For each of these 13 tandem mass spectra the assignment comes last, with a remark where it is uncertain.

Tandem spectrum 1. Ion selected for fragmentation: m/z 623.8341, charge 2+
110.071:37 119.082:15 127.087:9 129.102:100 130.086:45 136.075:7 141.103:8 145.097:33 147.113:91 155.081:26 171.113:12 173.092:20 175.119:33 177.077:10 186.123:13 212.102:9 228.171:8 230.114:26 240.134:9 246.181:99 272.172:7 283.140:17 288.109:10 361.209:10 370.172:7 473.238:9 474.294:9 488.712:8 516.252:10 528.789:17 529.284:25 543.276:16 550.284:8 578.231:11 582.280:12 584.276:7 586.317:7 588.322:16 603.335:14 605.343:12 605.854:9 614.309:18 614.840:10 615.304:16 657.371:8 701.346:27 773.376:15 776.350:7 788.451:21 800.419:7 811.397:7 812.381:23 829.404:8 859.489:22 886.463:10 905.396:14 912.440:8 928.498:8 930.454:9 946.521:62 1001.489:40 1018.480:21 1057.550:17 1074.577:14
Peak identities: 147.113 -> y1, 246.181 -> y2, 361.209 -> y3, 474.294 -> y4, 603.335 -> y5, 788.451 -> y6, 859.489 -> y7, 946.521 -> y8, 1074.577 -> y9, 588.322 -> y10++, 173.092 -> b2, 773.376 -> b7, 886.463 -> b8, 1001.489 -> b9, 129.102 -> y1-H2O, 130.086 -> y1-NH3, 228.171 -> y2-H2O, 1057.550 -> y9-NH3, 528.789 -> y9-H2O++, 529.284 -> y9-NH3++, 155.081 -> b2-H2O, 283.140 -> b3-H2O, 370.172 -> b4-H2O, 145.097 -> a2, 212.102 -> int TQ-H2O, 230.114 -> int TQ, 473.238 -> int SAK[+57.0215]E, 543.276 -> int K[+57.0215]ELD
Sequence: ATQSAK[+57.0215]ELDVK (prob. 75%) or none of these (prob. 25%)
Observed mass: 1245.654 Da

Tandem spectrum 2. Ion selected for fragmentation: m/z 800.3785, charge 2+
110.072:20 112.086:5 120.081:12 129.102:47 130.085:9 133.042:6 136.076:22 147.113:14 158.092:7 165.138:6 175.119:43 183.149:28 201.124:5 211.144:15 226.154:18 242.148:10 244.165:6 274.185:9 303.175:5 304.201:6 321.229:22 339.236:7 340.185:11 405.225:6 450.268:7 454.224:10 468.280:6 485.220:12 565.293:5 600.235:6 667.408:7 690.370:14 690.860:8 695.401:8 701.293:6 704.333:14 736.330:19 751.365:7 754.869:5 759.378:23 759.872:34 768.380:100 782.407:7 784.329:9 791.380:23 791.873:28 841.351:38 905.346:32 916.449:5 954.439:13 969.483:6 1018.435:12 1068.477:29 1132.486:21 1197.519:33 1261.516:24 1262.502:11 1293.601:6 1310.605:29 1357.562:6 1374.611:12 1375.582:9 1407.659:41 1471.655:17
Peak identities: 175.119 -> y1, 485.220 -> y3, 600.235 -> y4, 701.293 -> y5, 905.346 -> y7, 1018.435 -> y8, 1132.486 -> y9, 1261.516 -> y10, 1374.611 -> y11, 1471.655 -> y12, 736.330 -> y12++, 226.154 -> b2, 339.236 -> b3, 468.280 -> b4, 695.401 -> b6, 158.092 -> y1-NH3, 784.329 -> y6-CH4SO, 841.351 -> y7-CH4SO, 954.439 -> y8-CH4SO, 1068.477 -> y9-CH4SO, 1197.519 -> y10-CH4SO, 1310.605 -> y11-CH4SO, 1357.562 -> y11-NH3, 1407.659 -> y12-CH4SO, 704.333 -> y12-CH4SO++, 321.229 -> b3-H2O, 450.268 -> b4-H2O, 565.293 -> b5-NH3, 667.408 -> a6, 768.380 -> parent-CH4SO++, 791.380 -> parent-H2O++, 791.873 -> parent-NH3++, 340.185 -> int PLE, 112.086 -> imm(R-NH3), 120.081 -> imm(F)
Sequence: KPLENLGM[+15.9949]TDM[+31.9898]FR (prob. 85%) or none of these (prob. 15%)
Mods: oxidation on M8 and dioxidation on M11
Intensity explained: 66%
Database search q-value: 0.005
Protein match: Plasminogen activator inhibitor 1 (SERPINE1, P05121)
Observed mass: 1598.742 Da

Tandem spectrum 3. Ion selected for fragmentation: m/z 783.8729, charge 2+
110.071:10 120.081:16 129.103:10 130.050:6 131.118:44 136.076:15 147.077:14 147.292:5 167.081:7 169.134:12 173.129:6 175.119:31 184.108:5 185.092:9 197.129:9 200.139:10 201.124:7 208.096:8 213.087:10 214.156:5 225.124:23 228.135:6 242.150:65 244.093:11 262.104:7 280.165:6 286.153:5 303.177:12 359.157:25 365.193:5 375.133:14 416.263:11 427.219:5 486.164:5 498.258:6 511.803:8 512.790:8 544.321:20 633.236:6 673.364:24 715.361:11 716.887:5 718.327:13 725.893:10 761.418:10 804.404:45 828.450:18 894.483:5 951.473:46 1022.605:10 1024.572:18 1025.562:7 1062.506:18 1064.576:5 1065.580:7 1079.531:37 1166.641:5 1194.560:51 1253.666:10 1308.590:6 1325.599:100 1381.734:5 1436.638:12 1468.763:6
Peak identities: 175.119 -> y1, 303.177 -> y2, 416.263 -> y3, 544.321 -> y4, 673.364 -> y5, 804.404 -> y6, 951.473 -> y7, 1079.531 -> y8, 1194.560 -> y9, 1325.599 -> y10, 242.150 -> b2, 286.153 -> y2-NH3, 1062.506 -> y8-NH3, 1436.638 -> y11-NH3, 718.327 -> y11-H2O++, 225.124 -> b2-NH3, 214.156 -> a2, 244.093 -> int DQ, 375.133 -> int QMD, 120.081 -> imm(F)
Sequence: IQMDQFMQ[+0.9840]QLQR (prob. 98%)
Mods: deamidation on Q8
Intensity explained: 57%
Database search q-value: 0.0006
Protein match: Laminin subunit gamma-2 (LAMC2, Q13753)
Observed mass: 1565.731 Da

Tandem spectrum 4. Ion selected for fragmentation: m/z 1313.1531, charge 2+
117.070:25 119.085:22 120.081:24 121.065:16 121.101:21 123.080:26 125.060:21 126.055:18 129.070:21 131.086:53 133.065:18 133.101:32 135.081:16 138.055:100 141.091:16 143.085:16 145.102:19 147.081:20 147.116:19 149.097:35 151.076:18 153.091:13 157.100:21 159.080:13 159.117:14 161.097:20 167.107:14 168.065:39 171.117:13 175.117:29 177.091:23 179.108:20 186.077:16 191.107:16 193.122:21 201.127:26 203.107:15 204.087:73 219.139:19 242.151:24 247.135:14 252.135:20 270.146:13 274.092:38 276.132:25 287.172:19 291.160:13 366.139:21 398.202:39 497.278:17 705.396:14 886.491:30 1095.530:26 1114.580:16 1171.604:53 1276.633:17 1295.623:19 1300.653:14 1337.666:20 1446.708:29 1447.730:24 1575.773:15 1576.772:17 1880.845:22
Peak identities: 705.396 -> y7, 1095.530 -> y11, 1337.666 -> y13, 270.146 -> b2, 398.202 -> b3, 497.278 -> b4, 252.135 -> b2-H2O, 242.151 -> a2, 120.081 -> imm(F)
Sequence: [+42.0106]-NLQVTLEDGYIELSTSDSGGPIFK (prob. 40%) or none of these (prob. 60%)
Observed mass: 2624.292 Da

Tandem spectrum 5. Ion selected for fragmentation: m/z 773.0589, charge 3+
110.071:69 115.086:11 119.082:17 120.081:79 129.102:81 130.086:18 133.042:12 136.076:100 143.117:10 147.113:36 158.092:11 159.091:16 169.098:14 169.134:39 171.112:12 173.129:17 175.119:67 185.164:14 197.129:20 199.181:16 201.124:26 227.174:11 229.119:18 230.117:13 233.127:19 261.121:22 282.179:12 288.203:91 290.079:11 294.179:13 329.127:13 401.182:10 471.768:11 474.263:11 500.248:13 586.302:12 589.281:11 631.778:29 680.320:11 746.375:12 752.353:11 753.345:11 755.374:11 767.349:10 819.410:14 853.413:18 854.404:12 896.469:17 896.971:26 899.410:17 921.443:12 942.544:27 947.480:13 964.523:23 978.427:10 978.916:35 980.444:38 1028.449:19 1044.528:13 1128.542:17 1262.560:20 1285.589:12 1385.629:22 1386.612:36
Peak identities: 147.113 -> y1, 294.179 -> y2, 942.544 -> y8, 471.768 -> y8++, 1044.528 -> y19++, 230.117 -> b2, 680.320 -> b7, 921.443 -> b9, 1262.560 -> b12, 631.778 -> b12++, 899.410 -> b17++, 129.102 -> y1-H2O, 130.086 -> y1-NH3, 110.071 -> imm(H), 120.081 -> imm(F)
Sequence: TQANHGALQFGDIPTSHLLFK plus a sodium ion in place of a proton (+21.982 Da), site not determined (prob. 40%) or none of these (prob. 60%)
Observed mass: 2316.155 Da

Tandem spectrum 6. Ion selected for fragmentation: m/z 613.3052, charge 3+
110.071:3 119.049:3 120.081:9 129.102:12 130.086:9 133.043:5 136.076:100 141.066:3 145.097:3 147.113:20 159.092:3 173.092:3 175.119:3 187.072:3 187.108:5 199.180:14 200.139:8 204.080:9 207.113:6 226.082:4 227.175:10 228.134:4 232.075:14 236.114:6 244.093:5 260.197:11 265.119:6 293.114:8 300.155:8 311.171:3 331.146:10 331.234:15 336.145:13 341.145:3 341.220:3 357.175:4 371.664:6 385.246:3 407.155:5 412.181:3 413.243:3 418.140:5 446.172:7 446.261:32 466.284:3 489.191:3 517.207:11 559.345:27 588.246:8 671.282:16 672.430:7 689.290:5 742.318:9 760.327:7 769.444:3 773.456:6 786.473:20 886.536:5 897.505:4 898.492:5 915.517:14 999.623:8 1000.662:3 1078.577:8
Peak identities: 147.113 -> y1, 260.197 -> y2, 331.234 -> y3, 446.261 -> y4, 559.345 -> y5, 672.430 -> y6, 786.473 -> y7, 915.517 -> y8, 1078.577 -> y9, 232.075 -> b2, 331.146 -> b3, 446.172 -> b4, 517.207 -> b5, 588.246 -> b6, 689.290 -> b7, 760.327 -> b8, 129.102 -> y1-H2O, 130.086 -> y1-NH3, 769.444 -> y7-NH3, 897.505 -> y8-H2O, 898.492 -> y8-NH3, 671.282 -> b7-H2O, 742.318 -> b8-H2O, 133.043 -> a1, 204.080 -> a2, 145.097 -> int AT-CO, 173.092 -> int AT, 187.072 -> int DA, 199.180 -> int IL-CO, 200.139 -> int NI-CO, 226.082 -> int EN-H2O, 227.175 -> int IL, 228.134 -> int NI, 244.093 -> int EN, 265.119 -> int YE-CO, 293.114 -> int YE, 300.155 -> int LN[+0.9840]A, 341.220 -> int NIL, 357.175 -> int ENI, 407.155 -> int YEN, 136.076 -> imm(Y)
Sequence: C[+57.0215]AVDAATAYENILN[+0.9840]AIK (prob. 99%)
Mods: carbamidomethylation on C1 and deamidation on N14
Intensity explained: 82%
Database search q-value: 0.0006
Protein match: Laminin subunit alpha-3 (LAMA3, Q16787)
Observed mass: 1836.894 Da

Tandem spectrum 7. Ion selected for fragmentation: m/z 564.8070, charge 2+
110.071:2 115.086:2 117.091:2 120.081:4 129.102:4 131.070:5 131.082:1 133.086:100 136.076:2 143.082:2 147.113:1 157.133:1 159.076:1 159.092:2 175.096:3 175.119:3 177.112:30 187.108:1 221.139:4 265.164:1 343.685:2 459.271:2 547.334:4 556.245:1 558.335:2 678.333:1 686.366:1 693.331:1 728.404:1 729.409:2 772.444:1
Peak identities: 175.119 -> y1, 459.271 -> y4, 558.335 -> y5, 772.444 -> y7
Sequence: QVEDVVGNLR (prob. 65%) or none of these (prob. 35%)
Observed mass: 1127.599 Da

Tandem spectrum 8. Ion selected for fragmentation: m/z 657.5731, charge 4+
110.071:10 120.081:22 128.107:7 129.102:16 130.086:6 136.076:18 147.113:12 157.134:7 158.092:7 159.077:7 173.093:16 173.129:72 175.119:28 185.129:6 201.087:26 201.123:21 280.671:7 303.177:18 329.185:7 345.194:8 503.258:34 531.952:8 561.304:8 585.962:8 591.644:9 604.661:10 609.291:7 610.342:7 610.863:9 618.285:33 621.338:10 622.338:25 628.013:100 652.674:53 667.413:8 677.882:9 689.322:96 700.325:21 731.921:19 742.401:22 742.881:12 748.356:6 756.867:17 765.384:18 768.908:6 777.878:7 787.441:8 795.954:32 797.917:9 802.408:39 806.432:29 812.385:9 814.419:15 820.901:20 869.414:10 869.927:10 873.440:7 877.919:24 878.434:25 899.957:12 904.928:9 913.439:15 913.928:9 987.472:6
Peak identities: 175.119 -> y1, 303.177 -> y2, 503.258 -> y4, 618.285 -> y5, 689.322 -> y6, 802.408 -> y7, 873.440 -> y8, 987.472 -> y9, 201.087 -> b2, 700.325 -> b12++, 756.867 -> b13++, 820.901 -> b14++, 877.919 -> b15++, 913.439 -> b16++, 609.291 -> b16+++, 158.092 -> y1-NH3, 748.356 -> b13-NH3++, 812.385 -> b14-NH3++, 869.414 -> b15-NH3++, 904.928 -> b16-NH3++, 173.093 -> a2
Sequence: AEIDNVKK[+27.9949]QC[+57.0215]ANLQNAIADAEQR (prob. 20%) or AEIDNVK[+27.9949]KQC[+57.0215]ANLQNAIADAEQR (prob. 20%) or [+27.9949]-AEIDNVKKQC[+57.0215]ANLQNAIADAEQR (prob. 5%) or none of these (prob. 55%)
Observed mass: 2626.263 Da

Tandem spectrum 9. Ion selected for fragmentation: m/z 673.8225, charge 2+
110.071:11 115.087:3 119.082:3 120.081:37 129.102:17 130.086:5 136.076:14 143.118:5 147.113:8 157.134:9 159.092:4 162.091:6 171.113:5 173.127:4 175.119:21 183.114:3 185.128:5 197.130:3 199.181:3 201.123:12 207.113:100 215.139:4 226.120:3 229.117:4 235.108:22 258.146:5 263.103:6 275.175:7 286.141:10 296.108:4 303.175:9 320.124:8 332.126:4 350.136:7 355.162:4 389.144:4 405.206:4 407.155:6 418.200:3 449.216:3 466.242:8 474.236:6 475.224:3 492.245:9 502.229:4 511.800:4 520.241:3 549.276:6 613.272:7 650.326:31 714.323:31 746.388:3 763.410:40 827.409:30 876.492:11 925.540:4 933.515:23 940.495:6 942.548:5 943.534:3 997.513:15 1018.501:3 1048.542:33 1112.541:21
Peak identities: 175.119 -> y1, 303.175 -> y2, 466.242 -> y3, 613.272 -> y4, 714.323 -> y5, 827.409 -> y6, 940.495 -> y7, 997.513 -> y8, 1112.541 -> y9, 235.108 -> b2, 350.136 -> b3, 407.155 -> b4, 520.241 -> b5, 449.216 -> y3-NH3, 549.276 -> y4-CH4SO, 650.326 -> y5-CH4SO, 763.410 -> y6-CH4SO, 405.206 -> y6-H2O++, 876.492 -> y7-CH4SO, 933.515 -> y8-CH4SO, 1048.542 -> y9-CH4SO, 332.126 -> b3-H2O, 389.144 -> b4-H2O, 502.229 -> b5-H2O, 207.113 -> a2, 492.245 -> a5, 143.118 -> int GL-CO, 171.113 -> int GL, 197.130 -> int LT-H2O, 215.139 -> int LT, 263.103 -> int FN[+0.9840], 286.141 -> int N[+0.9840]GL, 320.124 -> int FN[+0.9840]G, 120.081 -> imm(F), 136.076 -> imm(Y)
Sequence: SFN[+0.9840]GLLTM[+15.9949]YQR (prob. 99%)
Mods: deamidation on N3 and oxidation on M8
Intensity explained: 78%
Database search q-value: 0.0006
Protein match: Laminin subunit beta-3 (LAMB3, Q13751)
Observed mass: 1345.630 Da

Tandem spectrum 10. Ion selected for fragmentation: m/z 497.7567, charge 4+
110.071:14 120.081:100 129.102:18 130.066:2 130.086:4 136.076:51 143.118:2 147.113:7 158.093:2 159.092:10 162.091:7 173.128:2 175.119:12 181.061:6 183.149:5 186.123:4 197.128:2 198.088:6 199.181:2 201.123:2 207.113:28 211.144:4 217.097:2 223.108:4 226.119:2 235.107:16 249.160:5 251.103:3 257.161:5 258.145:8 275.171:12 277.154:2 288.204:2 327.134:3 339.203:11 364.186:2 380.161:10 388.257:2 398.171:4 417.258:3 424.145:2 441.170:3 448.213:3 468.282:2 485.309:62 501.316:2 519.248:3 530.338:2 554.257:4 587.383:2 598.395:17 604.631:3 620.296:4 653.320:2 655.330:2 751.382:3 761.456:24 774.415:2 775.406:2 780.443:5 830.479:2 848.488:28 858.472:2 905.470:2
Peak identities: 175.119 -> y1, 448.213 -> y4, 519.248 -> y5, 620.296 -> y6, 655.330 -> y12++, 905.470 -> b9, 158.093 -> y1-NH3, 226.119 -> b2-H2O, 339.203 -> b3-H2O, 110.071 -> imm(H), 136.076 -> imm(Y), 159.092 -> imm(W)
Sequence: KDLHSPVAGYWLTASGER at M+1 (prob. 85%) or none of these (prob. 15%)
Mods: none
Intensity explained: 20%
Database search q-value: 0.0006
Protein match: Isoform 3 of Dystonin (DST, Q03001-3)
Observed mass: 1986.998 Da (M+1 peak)

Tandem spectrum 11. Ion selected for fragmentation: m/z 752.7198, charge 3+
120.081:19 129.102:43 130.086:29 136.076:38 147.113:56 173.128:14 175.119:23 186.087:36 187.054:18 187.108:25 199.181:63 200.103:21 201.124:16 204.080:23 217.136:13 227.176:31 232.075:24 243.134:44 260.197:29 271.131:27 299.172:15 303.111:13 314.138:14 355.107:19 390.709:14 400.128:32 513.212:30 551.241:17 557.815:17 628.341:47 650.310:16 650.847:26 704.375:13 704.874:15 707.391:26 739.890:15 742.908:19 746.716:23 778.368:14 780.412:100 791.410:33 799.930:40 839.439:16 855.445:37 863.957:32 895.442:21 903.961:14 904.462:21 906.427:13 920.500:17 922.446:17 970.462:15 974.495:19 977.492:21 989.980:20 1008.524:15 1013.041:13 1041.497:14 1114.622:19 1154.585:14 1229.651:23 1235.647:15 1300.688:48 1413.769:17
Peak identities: 147.113 -> y1, 260.197 -> y2, 1114.622 -> y10, 557.815 -> y10++, 1229.651 -> y11, 1300.688 -> y12, 650.847 -> y12++, 1413.769 -> y13, 707.391 -> y13++, 742.908 -> y14++, 799.930 -> y15++, 863.957 -> y16++, 920.500 -> y17++, 1013.041 -> y19++, 232.075 -> b2, 303.111 -> b3, 129.102 -> y1-H2O, 130.086 -> y1-NH3, 791.410 -> y15-NH3++, 855.445 -> y16-NH3++, 400.128 -> b4-NH3, 513.212 -> b5-NH3, 989.980 -> b19-H2O++, 204.080 -> a2, 746.716 -> parent-H2O+++, 186.087 -> int AN, 243.134 -> int EL, 299.172 -> int ANL
Sequence: QCANLQNAIADAEQRGELALK (prob. 99%)
Mods: none
Intensity explained: 49%
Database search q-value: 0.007
Protein match: Keratin, type II cytoskeletal 5 (KRT5, P13647)
Observed mass: 2255.138 Da

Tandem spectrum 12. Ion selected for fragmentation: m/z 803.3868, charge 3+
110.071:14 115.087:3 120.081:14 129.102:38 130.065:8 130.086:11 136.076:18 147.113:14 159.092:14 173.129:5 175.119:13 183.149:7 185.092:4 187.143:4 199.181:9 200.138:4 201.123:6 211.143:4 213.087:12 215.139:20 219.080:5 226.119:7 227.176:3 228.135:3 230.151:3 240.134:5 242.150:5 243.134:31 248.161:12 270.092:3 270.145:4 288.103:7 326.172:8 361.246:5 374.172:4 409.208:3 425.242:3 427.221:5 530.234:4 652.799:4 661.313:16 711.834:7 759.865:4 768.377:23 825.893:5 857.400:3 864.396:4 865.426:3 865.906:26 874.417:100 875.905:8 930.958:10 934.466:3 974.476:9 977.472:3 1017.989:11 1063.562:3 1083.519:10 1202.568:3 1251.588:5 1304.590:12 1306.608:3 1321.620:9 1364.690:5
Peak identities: 175.119 -> y1, 1321.620 -> y11, 711.834 -> y12++, 768.377 -> y13++, 825.893 -> y14++, 874.417 -> y15++, 930.958 -> y16++, 1017.989 -> y18++, 1083.519 -> y19++, 243.134 -> b2, 374.172 -> b3, 661.313 -> b6, 974.476 -> b17++, 1304.590 -> y11-NH3, 652.799 -> y11-NH3++, 759.865 -> y13-NH3++, 865.426 -> y15-H2O++, 865.906 -> y15-NH3++, 530.234 -> b5-H2O, 215.139 -> a2, 173.129 -> int SL-CO, 183.149 -> int LP-CO, 185.092 -> int PD-CO, 201.123 -> int SL, 211.143 -> int LP, 213.087 -> int PD, 219.080 -> int MS, 120.081 -> imm(F)
Sequence: LEMSSLPDLTPTFNKLC[+57.0215]GNS[+27.9949]R (prob. 60%) or LEMSSLPDLTPT[+27.9949]FNKLC[+57.0215]GNSR (prob. 15%) or none of these (prob. 25%)
Observed mass: 2407.139 Da

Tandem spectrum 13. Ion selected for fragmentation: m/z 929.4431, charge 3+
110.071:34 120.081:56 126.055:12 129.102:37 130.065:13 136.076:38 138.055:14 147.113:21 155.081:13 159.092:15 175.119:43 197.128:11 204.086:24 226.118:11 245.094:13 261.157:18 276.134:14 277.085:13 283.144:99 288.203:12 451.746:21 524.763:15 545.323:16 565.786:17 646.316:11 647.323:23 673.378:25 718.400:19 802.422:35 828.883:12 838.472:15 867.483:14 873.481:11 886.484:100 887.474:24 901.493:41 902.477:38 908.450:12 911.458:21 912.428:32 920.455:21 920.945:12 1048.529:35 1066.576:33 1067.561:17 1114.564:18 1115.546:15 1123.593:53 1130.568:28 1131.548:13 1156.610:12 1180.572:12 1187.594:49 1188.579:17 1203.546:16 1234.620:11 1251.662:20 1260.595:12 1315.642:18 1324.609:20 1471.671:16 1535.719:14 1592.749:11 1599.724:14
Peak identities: 175.119 -> y1, 718.400 -> y6, 886.484 -> y8, 1130.568 -> y10, 565.786 -> y10++, 1187.594 -> y11, 1315.642 -> y12, 545.323 -> b4, 673.378 -> b5, 802.422 -> b6, 901.493 -> b7, 1324.609 -> b10, 1471.671 -> b11, 1599.724 -> b12, 828.883 -> b13++, 1066.576 -> y10-CH4SO, 1123.593 -> y11-CH4SO, 1251.662 -> y12-CH4SO, 226.118 -> int PAG, 120.081 -> imm(F)
Sequence: RFQLQEVM[+31.9898]MEFQGPM[+15.9949]PAGMLIER (prob. 30%) or RFQLQEVMM[+31.9898]EFQGPM[+15.9949]PAGMLIER (prob. 30%) or RFQLQEVM[+31.9898]MEFQGPMP[+15.9949]AGMLIER (prob. 15%) or RFQLQEVM[+31.9898]MEFQGPMPAGM[+15.9949]LIER (prob. 10%) or none of these (prob. 15%)
Protein match: Laminin subunit beta-3 (LAMB3, Q13751)
Observed mass: 2785.307 Da

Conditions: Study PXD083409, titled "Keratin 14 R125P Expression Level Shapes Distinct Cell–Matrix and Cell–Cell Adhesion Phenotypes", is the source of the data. Organism of origin: Homo sapiens. Cells grown 72 h, crosslinked with DTBP, lysed in RIPA, cell bodies washed off, adhesion complexes scraped, acetone-precipitated, in-gel trypsin digested; nanoLC-MS/MS (UltiMate 3000, Q Exactive HF, 60 min gradient), Mascot/Scaffold spectral counting. Conditions of this sample: material: integrin adhesion complexes from keratinocytes; time: 72 h culture; extract: DTBP-crosslinked integrin adhesion complex isolation, in-gel trypsin digestion. The digestion used trypsin. Acquired on Q Exactive HF.